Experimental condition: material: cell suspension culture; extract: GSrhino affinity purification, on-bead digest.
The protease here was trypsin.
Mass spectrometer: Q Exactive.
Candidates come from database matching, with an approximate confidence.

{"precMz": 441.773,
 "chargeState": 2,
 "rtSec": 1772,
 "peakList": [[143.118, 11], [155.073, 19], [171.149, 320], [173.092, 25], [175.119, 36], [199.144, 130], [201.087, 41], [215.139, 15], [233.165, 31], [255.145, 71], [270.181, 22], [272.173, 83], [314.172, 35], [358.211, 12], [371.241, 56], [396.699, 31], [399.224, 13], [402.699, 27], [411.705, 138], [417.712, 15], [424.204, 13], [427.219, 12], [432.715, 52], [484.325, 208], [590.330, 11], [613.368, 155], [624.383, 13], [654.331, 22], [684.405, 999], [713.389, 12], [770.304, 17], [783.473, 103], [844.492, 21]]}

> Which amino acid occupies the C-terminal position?
Arginine [R].

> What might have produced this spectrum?
VVAELVPR
Estimated probability: 0.85
Alternative assignments: VVAEIVPR (0.10)

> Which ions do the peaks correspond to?
y1 at 175.119 | y2 at 272.173 | y3 at 371.241 | y4 at 484.325 | y5 at 613.368 | y6 at 684.405 | y7 at 783.473 | b2 at 199.144 | b3 at 270.181 | b4 at 399.224 | y2-NH3 at 255.145 | a2 at 171.149 | int. AE-CO at 173.092 | int. AE at 201.087 | int. AEL at 314.172

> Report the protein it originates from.
GTPase LSG1-1 (LSG1-1, Q9SHS8), residues 391 to 398; it is shared, with other genes numbering 5.

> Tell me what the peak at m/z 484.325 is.
m/z 484.325, ion y4, the last 4 residues (LVPR), charge 1+.